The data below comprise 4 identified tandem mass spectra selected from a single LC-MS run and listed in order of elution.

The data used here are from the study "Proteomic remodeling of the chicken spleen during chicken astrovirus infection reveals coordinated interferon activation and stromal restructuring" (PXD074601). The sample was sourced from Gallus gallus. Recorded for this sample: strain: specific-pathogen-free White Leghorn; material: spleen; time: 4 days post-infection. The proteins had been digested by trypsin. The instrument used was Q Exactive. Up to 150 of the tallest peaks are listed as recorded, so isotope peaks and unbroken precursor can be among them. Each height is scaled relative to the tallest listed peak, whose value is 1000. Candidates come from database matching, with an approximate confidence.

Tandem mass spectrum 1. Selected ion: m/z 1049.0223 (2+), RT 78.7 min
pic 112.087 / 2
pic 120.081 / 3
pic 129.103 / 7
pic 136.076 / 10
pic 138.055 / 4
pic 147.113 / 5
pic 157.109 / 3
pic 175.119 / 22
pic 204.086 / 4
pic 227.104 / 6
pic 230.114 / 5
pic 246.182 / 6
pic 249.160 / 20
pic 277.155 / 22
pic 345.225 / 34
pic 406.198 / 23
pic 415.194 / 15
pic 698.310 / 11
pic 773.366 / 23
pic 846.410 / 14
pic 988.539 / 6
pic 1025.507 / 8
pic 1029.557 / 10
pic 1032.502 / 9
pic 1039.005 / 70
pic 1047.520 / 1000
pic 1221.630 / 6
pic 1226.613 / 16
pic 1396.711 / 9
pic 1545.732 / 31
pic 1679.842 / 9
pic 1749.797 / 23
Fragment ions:
175.12,y1
345.23,y3
846.41,y8
1226.61,y12
1396.71,y14
1679.84,y17
415.19,b3
698.31,b6
1749.80,b17
157.11,y1-18
1025.51,y10-17
1039.01,prec-17^2
1047.52,prec^2
227.10,int. PE
112.09,imm(R-17)
Likeliest peptide: REEGPEAVPSPVPGMTDAVR at M+3
Probability correct: 90%

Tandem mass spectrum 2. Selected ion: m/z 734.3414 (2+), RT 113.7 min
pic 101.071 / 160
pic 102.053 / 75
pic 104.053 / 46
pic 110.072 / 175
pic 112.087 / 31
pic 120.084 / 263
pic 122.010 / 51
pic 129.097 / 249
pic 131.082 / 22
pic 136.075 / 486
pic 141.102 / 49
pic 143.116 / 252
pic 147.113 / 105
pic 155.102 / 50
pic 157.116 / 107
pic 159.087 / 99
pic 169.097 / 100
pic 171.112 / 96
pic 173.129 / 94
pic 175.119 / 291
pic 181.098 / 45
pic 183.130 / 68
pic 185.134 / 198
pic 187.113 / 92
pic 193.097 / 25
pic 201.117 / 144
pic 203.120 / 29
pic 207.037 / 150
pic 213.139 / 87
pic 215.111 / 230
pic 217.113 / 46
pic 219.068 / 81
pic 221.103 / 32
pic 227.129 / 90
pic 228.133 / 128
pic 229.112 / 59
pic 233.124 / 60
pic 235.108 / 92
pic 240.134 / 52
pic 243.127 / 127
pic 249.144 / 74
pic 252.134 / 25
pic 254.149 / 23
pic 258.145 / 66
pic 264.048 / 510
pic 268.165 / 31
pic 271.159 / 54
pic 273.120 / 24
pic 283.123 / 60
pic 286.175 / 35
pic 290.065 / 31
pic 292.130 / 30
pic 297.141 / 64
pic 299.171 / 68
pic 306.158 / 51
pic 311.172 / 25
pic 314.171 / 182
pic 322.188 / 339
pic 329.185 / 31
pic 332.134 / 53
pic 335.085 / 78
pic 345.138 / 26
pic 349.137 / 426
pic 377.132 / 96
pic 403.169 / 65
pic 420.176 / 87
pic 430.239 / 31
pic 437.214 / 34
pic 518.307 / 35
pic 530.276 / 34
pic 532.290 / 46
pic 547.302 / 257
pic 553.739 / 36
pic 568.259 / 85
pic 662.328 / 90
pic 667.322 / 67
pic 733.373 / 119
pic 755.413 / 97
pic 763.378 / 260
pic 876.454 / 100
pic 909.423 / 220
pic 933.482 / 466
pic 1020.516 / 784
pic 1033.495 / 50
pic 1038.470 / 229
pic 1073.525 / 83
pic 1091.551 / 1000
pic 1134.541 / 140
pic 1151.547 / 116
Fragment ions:
175.12,y1
306.16,y2
547.30,y4
662.33,y5
763.38,y6
876.45,y7
933.48,y8
1020.52,y9
1091.55,y10
264.05,b3
377.13,b4
530.28,y4-17
122.01,a1
349.14,a4
228.13,int. GGI
240.13,int. SGL-18
258.15,int. SGL
299.17,int. GGIA
329.19,int. GIAS
345.14,int. TDQ
101.07,imm(Q)
104.05,imm(M)
112.09,imm(R-17)
Likeliest peptide: C[+45.9877]GGIASGLTDQLMR
Probability correct: 99%

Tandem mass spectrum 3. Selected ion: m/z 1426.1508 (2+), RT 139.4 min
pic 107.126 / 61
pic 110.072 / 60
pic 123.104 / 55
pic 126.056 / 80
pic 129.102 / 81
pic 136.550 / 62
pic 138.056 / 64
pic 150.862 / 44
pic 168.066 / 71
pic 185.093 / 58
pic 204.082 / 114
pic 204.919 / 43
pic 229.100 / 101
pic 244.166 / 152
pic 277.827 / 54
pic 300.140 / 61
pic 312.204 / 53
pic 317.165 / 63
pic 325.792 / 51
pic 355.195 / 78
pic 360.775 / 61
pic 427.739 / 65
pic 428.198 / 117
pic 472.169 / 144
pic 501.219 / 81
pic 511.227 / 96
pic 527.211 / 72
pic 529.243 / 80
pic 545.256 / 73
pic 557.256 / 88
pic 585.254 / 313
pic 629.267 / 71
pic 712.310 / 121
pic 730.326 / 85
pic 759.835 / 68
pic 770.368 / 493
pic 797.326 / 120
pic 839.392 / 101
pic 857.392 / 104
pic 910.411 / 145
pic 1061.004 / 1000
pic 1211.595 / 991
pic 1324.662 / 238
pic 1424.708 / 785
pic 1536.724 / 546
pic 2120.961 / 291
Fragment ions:
244.17,y2
545.26,y5
770.37,y8
857.39,y9
1211.60,y13
1324.66,y14
1536.72,y16
2120.96,y21
1061.00,y21^2
501.22,b5
629.27,b6
730.33,b7
129.10,y1-18
355.20,y3-18
839.39,y9-18
712.31,b7-18
185.09,int. SP
229.10,int. PM
428.20,int. PMAQ
472.17,int. PPC[+45.9877]Q
527.21,int. PGAGDE
529.24,int. PMAQT
585.25,int. PPC[+45.9877]QL
Likeliest peptide: NSPMAQTPPC[+45.9877]QLPDIPGVTSPGAGDEPK at M+1
Probability correct: 85%
Not ruled out: NSPMAQTPPC[+45.9877]Q[+0.9840]LPDIPGVTSPGAGDEPK, probability 5%
Deamidation and a 13C precursor both add about 1 Da.

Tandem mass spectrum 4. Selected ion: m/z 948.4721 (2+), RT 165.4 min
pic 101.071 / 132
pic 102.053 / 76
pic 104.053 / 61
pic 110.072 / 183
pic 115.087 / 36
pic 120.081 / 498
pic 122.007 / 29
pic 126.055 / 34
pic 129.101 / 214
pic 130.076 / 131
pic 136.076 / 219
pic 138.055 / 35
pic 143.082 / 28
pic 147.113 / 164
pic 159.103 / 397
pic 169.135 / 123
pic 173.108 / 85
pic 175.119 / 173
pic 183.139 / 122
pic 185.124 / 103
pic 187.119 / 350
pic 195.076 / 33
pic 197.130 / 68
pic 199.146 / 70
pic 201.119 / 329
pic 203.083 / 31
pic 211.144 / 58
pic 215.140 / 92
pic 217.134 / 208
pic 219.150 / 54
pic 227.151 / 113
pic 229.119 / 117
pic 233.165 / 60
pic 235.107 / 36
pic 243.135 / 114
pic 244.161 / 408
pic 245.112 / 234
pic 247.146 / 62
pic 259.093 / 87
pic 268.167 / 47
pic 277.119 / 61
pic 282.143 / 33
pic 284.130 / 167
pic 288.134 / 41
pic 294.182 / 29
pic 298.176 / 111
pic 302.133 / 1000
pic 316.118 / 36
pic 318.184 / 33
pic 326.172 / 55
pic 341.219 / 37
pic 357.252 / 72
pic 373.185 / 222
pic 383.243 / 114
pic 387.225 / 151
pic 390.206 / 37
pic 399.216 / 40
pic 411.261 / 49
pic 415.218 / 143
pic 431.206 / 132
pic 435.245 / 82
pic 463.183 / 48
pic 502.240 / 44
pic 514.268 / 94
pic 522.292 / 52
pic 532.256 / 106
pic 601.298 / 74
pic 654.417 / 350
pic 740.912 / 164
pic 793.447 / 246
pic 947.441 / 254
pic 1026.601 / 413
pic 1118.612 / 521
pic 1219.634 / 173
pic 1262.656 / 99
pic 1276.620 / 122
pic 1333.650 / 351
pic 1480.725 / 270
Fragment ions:
147.11,y1
244.16,y2
357.25,y3
654.42,y6
1026.60,y9
1276.62,y11
1333.65,y12
1480.73,y13
302.13,b3
415.22,b4
129.10,y1-18
284.13,b3-18
601.30,b6-18
387.23,a4
298.18,int. PSL
373.19,int. PFQ
411.26,int. PSLL
101.07,imm(Q)
120.08,imm(F)
Likeliest peptide: SVDIFGC[+45.9877]TPFQPSLLPK at M+1
Probability correct: 99%